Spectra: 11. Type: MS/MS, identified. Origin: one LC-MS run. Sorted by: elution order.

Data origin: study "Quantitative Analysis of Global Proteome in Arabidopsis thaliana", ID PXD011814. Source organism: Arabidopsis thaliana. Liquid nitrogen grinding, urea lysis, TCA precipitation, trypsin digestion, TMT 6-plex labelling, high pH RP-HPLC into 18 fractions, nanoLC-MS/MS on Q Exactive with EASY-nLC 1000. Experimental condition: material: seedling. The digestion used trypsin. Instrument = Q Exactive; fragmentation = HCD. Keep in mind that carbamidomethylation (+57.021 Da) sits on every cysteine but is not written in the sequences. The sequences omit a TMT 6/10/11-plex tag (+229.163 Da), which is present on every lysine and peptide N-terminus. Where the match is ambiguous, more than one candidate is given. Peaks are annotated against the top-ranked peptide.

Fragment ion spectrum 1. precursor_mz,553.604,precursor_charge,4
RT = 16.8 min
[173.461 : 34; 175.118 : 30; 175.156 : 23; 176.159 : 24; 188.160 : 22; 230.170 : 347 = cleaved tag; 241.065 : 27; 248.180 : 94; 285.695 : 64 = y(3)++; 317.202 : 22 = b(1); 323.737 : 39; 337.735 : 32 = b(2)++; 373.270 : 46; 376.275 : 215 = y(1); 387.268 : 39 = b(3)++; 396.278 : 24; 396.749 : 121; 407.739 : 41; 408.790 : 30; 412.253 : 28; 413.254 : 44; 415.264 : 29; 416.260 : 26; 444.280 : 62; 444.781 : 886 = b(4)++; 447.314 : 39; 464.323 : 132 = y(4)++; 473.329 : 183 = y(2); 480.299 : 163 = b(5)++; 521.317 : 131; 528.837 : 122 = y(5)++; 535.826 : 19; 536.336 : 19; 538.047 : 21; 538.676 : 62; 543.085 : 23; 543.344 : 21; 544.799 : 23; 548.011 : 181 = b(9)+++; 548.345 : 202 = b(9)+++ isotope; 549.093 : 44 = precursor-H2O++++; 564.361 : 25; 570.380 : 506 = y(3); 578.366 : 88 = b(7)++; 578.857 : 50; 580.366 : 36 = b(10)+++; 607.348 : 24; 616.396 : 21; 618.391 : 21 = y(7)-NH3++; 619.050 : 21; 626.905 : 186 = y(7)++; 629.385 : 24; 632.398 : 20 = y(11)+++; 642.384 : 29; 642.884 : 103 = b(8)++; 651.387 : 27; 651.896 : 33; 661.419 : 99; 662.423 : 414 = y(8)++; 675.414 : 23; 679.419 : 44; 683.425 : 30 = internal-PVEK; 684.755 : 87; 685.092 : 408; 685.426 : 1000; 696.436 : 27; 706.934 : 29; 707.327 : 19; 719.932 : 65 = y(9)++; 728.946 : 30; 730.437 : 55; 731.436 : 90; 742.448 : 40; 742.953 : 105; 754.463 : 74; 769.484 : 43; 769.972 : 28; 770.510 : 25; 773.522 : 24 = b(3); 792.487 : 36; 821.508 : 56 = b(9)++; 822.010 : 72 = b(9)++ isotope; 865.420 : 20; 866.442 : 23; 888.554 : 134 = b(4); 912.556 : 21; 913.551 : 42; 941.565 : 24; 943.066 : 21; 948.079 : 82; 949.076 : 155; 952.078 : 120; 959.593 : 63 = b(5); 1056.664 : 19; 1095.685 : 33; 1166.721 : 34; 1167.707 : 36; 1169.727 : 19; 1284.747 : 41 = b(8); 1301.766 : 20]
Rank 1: SKVDAPVEKPPK (near certain)
Explained intensity: 51%

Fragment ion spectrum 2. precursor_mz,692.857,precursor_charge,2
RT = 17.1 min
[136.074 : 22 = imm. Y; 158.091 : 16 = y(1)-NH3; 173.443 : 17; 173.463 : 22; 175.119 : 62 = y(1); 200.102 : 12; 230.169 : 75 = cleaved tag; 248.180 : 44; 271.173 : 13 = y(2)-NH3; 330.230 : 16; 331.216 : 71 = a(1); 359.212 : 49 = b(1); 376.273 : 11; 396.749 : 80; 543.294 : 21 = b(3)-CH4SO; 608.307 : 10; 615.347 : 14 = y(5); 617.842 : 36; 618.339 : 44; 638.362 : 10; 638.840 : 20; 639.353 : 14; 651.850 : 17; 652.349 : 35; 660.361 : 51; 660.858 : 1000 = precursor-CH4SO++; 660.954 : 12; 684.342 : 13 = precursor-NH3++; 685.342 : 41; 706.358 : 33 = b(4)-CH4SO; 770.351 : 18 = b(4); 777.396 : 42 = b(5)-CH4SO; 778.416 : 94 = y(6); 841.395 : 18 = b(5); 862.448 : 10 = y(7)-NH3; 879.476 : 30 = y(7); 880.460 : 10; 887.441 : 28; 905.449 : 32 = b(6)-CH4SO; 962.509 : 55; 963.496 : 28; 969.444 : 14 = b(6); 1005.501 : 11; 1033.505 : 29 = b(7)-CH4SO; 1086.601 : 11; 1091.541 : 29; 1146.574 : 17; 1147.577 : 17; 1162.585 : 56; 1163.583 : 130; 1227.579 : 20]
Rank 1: EM[Oxidation]TYAQQLR (near certain)
Explained intensity: 65%

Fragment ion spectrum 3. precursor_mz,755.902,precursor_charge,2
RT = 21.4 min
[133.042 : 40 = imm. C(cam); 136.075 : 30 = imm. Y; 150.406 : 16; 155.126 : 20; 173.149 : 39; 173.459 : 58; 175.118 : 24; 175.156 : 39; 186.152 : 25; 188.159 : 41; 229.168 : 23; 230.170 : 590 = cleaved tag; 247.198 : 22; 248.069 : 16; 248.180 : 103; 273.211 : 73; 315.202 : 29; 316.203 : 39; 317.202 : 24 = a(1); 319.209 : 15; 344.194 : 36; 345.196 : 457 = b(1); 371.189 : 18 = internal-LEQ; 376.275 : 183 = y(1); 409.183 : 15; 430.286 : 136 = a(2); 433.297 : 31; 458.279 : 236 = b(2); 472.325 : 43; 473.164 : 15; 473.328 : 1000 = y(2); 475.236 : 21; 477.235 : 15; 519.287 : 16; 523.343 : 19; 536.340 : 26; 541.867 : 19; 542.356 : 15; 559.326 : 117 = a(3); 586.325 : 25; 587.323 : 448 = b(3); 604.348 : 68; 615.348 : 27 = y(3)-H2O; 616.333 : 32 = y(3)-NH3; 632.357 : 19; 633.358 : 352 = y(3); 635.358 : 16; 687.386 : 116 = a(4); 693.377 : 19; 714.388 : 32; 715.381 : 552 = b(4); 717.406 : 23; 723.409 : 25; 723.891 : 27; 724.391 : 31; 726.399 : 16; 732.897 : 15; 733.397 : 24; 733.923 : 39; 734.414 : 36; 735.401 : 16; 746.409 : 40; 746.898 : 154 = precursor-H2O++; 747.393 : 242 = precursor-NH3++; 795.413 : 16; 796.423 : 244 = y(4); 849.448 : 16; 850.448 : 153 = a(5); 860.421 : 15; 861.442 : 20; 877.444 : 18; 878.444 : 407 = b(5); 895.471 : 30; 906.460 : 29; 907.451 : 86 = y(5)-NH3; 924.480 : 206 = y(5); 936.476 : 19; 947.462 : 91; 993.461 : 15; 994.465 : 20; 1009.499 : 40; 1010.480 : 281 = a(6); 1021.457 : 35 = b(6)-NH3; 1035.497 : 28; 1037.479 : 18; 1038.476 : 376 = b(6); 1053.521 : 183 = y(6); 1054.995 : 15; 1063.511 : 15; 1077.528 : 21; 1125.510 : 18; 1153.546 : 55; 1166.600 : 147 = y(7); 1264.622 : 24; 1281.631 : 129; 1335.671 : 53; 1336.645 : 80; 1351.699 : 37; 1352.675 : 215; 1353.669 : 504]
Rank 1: DLEQYCPK (near certain)
Explained intensity: 71%
Protein's organism: Arabidopsis thaliana

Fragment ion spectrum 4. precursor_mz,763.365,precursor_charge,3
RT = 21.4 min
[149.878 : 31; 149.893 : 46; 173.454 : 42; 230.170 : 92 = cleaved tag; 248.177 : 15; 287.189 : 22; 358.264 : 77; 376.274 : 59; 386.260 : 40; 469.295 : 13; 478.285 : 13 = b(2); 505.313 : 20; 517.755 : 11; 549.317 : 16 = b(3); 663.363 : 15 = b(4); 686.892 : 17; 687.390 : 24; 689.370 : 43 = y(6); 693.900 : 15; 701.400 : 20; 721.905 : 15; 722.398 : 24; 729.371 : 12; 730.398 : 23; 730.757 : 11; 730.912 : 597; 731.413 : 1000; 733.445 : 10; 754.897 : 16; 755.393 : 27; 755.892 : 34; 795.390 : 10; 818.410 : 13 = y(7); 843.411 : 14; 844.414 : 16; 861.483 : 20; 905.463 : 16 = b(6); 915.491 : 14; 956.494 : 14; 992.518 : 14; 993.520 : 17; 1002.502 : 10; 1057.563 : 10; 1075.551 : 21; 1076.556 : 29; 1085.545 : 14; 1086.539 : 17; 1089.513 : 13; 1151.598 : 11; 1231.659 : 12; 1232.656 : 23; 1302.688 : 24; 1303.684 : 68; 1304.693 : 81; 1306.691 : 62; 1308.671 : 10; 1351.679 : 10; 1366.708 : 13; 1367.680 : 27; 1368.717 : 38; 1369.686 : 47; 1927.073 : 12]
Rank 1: FTANQNETSTM[Oxidation]EPAAFQR (very likely)
Explained intensity: 7%

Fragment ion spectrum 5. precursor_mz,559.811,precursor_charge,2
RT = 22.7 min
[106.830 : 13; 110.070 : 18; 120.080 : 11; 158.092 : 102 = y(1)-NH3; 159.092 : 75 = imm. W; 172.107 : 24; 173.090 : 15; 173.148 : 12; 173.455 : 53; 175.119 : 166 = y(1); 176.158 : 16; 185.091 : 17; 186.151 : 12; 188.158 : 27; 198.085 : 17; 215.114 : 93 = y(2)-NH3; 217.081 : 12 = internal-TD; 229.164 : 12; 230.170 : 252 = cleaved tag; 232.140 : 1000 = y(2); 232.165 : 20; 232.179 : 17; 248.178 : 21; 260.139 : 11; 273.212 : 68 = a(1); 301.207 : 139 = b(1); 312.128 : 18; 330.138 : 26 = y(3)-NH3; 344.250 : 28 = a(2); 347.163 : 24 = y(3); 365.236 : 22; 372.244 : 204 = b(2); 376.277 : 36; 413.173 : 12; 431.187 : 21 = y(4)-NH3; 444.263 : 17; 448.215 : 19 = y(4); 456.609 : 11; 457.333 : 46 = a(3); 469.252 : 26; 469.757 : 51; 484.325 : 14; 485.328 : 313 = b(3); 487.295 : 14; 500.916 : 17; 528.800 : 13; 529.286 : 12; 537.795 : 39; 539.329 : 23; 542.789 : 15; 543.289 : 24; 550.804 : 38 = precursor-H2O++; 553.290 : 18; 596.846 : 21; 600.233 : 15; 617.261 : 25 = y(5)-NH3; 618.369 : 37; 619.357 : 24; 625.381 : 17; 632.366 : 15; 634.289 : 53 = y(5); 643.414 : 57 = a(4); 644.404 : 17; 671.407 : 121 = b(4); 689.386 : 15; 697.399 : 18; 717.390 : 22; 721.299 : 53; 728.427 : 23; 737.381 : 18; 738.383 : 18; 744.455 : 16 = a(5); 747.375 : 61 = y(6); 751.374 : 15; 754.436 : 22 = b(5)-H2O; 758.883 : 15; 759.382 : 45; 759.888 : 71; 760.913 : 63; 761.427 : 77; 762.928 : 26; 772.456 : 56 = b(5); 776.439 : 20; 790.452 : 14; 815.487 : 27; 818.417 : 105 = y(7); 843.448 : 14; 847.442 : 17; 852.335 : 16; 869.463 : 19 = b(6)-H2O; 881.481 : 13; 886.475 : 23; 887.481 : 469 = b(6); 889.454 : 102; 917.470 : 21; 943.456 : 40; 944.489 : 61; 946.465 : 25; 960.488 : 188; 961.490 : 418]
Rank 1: AALWTDGR (near certain)
Explained intensity: 61%

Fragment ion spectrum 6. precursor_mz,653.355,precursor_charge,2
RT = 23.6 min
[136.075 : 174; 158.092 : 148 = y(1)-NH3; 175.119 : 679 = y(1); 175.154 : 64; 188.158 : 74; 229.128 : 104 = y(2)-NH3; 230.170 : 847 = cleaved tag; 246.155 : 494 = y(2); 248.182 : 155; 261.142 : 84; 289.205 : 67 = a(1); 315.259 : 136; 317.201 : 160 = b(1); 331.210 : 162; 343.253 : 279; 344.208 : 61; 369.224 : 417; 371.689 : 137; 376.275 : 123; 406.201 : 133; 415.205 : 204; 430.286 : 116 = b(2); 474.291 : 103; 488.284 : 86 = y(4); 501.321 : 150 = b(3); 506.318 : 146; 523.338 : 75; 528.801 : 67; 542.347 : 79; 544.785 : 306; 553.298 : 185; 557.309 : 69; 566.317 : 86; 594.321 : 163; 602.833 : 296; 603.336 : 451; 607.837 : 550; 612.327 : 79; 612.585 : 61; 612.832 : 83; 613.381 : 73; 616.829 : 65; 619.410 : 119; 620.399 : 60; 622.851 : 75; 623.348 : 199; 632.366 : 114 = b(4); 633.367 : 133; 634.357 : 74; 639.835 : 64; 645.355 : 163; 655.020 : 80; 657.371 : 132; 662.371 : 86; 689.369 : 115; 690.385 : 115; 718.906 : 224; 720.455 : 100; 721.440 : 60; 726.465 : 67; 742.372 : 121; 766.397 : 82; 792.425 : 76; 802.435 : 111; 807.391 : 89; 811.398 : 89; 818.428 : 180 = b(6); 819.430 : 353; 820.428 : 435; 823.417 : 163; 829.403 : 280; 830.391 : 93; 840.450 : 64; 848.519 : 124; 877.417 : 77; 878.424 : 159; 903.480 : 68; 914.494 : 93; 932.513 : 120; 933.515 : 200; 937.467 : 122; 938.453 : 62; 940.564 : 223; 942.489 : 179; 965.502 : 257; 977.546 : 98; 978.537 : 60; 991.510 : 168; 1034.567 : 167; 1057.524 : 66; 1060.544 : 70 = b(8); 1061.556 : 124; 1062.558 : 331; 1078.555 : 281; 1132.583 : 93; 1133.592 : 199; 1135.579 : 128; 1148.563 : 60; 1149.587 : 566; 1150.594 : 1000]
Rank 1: SLAMGELEAR (very likely)
Explained intensity: 19%

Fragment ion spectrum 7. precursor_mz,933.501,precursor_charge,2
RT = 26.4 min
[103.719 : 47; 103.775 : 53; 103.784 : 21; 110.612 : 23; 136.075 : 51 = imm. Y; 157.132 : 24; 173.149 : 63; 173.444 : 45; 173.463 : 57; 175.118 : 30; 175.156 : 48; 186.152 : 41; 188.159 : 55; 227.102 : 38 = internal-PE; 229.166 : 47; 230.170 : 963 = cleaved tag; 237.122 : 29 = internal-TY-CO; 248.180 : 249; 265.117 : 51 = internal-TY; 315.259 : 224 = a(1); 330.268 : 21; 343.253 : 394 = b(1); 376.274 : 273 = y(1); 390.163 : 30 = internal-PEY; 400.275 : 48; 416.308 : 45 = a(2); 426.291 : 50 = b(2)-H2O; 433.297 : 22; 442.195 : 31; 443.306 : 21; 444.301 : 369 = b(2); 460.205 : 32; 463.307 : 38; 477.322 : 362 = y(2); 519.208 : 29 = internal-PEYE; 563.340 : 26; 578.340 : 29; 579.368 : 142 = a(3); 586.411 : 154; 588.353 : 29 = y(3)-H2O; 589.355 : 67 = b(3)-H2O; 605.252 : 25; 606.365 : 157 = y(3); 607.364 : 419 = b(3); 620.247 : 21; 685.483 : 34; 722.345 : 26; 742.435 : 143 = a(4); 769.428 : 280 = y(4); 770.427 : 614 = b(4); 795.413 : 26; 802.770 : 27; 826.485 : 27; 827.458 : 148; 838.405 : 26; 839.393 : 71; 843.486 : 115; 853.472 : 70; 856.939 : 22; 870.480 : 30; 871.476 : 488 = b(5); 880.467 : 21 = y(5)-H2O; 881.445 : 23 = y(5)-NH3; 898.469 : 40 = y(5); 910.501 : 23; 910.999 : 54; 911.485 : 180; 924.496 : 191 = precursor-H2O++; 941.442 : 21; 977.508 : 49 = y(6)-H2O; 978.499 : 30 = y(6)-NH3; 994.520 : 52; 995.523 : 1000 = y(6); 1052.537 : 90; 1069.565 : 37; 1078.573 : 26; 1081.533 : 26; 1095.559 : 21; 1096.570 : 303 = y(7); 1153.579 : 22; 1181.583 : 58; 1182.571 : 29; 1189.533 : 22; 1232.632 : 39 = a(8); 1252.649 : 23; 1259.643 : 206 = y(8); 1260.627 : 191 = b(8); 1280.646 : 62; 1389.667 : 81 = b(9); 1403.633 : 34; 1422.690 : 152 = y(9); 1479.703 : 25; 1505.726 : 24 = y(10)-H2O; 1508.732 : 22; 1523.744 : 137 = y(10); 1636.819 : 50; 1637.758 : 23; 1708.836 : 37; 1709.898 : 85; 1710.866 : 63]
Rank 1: LTYYTPEYETK (near certain)
Explained intensity: 72%

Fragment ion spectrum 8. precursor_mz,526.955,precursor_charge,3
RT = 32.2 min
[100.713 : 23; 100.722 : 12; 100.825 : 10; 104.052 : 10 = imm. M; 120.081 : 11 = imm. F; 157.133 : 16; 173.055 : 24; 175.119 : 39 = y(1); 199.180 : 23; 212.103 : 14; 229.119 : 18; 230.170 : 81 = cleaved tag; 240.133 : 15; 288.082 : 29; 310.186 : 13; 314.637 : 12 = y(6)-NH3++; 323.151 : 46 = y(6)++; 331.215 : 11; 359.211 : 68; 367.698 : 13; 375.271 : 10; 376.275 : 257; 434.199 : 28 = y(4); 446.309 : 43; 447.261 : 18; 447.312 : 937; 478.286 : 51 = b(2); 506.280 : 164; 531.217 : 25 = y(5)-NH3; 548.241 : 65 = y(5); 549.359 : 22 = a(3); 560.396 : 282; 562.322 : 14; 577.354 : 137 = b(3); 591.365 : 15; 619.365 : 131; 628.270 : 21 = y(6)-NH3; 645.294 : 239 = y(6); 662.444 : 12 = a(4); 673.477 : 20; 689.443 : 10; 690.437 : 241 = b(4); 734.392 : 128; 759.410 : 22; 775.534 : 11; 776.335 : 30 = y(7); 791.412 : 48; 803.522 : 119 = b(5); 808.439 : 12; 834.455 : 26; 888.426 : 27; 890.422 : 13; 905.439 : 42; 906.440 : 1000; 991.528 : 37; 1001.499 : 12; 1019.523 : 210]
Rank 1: FTVLLMPNGSDR (near certain)
Explained intensity: 24%
Protein's organism: Arabidopsis thaliana

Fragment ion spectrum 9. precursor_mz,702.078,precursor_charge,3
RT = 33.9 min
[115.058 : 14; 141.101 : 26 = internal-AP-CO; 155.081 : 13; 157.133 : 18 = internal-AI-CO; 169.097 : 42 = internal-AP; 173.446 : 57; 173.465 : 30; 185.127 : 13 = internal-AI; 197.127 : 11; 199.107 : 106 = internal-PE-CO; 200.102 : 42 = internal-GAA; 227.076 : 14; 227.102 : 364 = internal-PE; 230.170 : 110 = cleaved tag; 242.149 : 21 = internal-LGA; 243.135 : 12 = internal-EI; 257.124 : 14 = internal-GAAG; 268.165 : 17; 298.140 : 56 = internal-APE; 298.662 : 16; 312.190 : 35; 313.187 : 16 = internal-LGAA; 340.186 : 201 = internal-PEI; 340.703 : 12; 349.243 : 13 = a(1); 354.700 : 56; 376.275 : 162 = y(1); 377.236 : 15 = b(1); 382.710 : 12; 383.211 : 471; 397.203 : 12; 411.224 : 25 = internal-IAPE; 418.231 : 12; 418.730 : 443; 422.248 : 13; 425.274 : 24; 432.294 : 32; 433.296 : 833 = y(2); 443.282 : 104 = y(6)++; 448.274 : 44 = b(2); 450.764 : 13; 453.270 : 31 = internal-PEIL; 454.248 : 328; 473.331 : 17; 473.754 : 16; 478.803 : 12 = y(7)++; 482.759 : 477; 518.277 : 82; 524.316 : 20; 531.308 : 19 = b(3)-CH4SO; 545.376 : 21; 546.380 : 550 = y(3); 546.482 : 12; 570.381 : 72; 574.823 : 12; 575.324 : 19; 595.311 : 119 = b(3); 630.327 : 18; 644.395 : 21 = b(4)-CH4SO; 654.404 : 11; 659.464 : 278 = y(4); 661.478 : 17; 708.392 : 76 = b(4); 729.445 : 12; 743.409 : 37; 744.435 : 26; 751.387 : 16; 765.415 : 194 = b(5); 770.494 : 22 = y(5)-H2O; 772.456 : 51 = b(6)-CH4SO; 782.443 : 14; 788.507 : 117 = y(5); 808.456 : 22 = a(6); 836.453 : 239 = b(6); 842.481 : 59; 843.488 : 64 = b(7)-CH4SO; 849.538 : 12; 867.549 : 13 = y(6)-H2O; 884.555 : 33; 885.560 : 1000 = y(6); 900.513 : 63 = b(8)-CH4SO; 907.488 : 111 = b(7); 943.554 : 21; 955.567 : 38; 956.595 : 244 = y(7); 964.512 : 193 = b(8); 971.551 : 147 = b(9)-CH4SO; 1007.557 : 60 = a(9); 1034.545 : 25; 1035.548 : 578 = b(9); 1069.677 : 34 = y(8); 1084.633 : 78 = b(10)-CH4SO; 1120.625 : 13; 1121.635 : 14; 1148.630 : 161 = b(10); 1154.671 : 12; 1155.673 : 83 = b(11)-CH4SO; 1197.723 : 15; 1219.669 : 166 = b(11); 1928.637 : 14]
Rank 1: FAM[Oxidation]LGAAGAIAPEILGK (near certain)
Explained intensity: 71%

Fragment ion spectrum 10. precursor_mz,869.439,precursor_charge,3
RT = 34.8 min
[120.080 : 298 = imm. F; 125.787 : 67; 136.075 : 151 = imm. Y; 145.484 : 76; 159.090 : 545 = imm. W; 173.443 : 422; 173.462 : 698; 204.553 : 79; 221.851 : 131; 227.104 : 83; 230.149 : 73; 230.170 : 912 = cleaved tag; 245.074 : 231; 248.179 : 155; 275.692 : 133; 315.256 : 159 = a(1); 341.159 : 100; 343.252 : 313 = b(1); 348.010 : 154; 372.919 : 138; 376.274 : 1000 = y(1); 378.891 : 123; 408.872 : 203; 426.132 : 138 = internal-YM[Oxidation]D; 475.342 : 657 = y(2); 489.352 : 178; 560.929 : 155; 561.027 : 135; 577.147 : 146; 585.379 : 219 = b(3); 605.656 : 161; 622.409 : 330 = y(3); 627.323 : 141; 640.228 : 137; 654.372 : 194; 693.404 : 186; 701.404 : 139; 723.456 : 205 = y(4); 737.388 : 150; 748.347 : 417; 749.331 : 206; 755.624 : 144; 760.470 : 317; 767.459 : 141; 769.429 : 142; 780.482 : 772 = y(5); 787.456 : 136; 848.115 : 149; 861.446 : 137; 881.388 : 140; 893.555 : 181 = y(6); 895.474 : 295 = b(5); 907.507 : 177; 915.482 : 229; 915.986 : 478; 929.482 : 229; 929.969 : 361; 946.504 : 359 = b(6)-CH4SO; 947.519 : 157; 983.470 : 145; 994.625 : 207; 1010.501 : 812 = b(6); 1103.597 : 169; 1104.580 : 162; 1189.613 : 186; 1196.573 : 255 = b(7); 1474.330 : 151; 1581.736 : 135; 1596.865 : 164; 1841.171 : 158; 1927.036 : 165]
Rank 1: ILEYM[Oxidation]DWGDDETLGTFVK (near certain)
Explained intensity: 44%

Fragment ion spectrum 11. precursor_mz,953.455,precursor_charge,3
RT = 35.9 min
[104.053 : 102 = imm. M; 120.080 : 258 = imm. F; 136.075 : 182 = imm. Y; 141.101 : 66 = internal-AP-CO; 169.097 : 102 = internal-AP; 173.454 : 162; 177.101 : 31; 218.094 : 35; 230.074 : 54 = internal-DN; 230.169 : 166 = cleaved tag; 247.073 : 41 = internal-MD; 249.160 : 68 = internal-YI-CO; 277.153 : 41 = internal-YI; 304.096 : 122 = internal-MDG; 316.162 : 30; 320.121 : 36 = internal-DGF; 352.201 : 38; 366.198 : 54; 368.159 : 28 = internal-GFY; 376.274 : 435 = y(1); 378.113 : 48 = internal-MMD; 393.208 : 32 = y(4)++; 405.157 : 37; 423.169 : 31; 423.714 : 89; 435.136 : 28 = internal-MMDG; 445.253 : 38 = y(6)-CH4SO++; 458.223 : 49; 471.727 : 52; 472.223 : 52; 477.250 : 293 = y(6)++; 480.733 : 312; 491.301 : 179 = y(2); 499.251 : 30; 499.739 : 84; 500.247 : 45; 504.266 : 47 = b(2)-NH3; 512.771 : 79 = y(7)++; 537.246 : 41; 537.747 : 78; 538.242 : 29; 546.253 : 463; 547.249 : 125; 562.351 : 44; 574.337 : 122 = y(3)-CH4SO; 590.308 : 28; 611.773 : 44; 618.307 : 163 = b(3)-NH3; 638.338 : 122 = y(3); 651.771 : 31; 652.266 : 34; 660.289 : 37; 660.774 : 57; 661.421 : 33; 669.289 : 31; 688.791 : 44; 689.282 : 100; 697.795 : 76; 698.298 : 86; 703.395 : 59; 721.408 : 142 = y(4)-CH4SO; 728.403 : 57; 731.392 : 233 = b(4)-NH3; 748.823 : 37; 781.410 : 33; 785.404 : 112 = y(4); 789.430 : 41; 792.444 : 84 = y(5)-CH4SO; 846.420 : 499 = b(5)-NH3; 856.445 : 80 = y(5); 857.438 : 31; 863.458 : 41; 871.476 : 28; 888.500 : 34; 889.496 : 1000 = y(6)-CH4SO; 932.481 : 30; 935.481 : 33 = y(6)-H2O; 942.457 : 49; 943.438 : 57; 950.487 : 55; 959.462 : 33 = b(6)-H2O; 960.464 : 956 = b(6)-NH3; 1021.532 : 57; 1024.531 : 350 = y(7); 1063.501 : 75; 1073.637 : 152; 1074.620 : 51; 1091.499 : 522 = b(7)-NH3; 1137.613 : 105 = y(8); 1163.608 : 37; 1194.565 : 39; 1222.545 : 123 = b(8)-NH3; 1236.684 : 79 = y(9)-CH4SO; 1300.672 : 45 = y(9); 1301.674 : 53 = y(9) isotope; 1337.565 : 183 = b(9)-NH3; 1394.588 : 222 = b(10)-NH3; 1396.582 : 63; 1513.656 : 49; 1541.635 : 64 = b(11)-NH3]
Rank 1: QYNLDNMMDGFYIAPAFM[Oxidation]DK (near certain)
Explained intensity: 68%